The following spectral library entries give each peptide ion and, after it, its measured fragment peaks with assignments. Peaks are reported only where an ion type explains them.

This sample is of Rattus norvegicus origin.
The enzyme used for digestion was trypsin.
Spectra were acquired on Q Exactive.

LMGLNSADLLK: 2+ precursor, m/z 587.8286
129.103 [17] (y1-H2O)
130.087 [14] (y1-NH3)
147.113 [25] (y1)
189.069 [8] (int MG)
217.138 [100] (a2)
245.130 [23] (b2)
260.195 [13] (y2)
302.152 [38] (b3)
373.280 [13] (y3)
388.148 [11] (int NSAD)
488.316 [10] (y4)
559.344 [8] (y5)
646.376 [17] (y6)
743.389 [10] (y7-NH3)
760.412 [37] (y7)
930.517 [68] (y9)
1061.556 [16] (y10)
P(correct): 99%